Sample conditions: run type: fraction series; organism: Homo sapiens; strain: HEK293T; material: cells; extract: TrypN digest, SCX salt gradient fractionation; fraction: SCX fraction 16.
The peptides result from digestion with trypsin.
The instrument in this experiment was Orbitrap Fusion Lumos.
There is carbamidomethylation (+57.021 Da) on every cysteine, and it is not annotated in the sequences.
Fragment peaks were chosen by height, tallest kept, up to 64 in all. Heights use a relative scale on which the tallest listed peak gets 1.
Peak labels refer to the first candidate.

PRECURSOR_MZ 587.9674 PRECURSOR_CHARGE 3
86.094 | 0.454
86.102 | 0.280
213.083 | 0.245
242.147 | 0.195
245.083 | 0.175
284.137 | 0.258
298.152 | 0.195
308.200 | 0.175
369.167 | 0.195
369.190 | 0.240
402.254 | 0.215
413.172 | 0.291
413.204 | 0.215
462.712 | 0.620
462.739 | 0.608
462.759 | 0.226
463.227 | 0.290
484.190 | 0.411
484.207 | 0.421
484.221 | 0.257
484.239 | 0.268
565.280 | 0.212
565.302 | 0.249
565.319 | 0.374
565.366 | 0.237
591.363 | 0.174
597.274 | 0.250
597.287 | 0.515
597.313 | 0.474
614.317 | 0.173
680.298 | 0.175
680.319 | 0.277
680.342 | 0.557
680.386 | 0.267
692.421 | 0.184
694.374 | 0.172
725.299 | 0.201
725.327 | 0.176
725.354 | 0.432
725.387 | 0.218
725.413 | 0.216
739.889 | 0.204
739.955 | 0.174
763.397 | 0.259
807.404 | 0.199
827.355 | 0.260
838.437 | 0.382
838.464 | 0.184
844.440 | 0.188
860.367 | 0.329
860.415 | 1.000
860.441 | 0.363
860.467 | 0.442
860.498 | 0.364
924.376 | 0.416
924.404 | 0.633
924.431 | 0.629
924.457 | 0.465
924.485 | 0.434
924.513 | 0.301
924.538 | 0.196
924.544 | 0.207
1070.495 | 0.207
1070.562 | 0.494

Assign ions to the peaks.
402.254 y3, 565.302 y4, 680.342 y5, 827.355 y6, 924.431 y7, 462.712 y7++, 739.889 y12++, 213.083 b2, 284.137 b3, 413.172 b4, 484.207 b5, 597.287 b6, 725.354 b7, 838.437 b8, 860.441 y7-CH4SO, 86.094 imm L/I

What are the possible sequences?
1) DPAEALQLPM[Oxidation]DYVQR 99%

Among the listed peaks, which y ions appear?
y3, y4, y5, y6, y7 and y12.